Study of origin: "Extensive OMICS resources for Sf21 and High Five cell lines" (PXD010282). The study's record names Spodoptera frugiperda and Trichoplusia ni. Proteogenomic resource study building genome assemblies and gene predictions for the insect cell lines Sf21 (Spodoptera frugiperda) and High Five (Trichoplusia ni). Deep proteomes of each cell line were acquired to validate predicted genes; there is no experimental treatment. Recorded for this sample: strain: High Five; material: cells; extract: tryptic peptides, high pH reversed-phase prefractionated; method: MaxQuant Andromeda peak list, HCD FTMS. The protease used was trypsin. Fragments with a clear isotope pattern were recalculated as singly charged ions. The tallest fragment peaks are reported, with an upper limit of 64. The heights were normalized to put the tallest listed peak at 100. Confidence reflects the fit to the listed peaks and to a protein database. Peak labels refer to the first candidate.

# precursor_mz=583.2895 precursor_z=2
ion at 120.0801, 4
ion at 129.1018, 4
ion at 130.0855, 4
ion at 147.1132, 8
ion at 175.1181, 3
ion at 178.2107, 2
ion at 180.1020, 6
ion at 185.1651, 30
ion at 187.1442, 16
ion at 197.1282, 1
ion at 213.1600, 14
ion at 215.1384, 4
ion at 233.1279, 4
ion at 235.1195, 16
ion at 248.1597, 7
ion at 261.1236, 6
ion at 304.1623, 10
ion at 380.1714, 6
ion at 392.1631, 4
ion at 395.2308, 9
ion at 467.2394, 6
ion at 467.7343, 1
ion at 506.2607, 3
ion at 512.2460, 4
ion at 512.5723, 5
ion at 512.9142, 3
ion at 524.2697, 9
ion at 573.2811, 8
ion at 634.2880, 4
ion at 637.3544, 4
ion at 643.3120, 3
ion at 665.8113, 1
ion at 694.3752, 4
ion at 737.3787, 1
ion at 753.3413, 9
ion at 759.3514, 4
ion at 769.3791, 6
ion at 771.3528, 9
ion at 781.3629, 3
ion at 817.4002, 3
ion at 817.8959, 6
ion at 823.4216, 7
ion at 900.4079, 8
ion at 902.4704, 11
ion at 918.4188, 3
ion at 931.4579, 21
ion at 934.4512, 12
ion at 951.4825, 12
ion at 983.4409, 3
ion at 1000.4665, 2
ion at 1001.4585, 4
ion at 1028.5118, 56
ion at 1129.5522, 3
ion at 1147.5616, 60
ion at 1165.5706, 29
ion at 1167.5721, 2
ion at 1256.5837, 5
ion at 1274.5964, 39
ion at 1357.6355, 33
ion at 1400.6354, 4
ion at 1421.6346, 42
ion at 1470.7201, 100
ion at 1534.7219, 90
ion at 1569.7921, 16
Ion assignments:
m/z 147.11: y1 +K
m/z 248.16: y2 +T
m/z 395.23: y3 +F
m/z 524.27: y4 +E
m/z 637.35: y5 +I
m/z 931.46: y7 +YM
m/z 1028.51: y8 +P
m/z 235.12: b2 +HP
m/z 771.35: b6
m/z 918.42: b7 +F
m/z 129.10: y1-H2O
m/z 130.09: y1-NH3
m/z 506.26: y4-H2O
m/z 380.17: b3-H2O
m/z 753.34: b6-H2O
m/z 900.41: b7-H2O
m/z 1001.46: b8-H2O
m/z 1165.57: precursor
m/z 392.16: internal PYM
m/z 634.29: internal PYMIE
m/z 781.36: internal PYMIEF
m/z 120.08: imm. F
Matches:
#1 HPYMIEFTK (99%)
Mods: none | Elemental formula: C55H80N12O14S | Monoisotopic mass: 1164.5638 Da | Precursor error: +0.6 ppm | Explained intensity: 27% | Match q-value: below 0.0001 | From protein: E3 SUMO-protein ligase NSE2 (LOC113495326, A0A7E5VN88) | Species: Trichoplusia ni | Observed mass: 1164.564 Da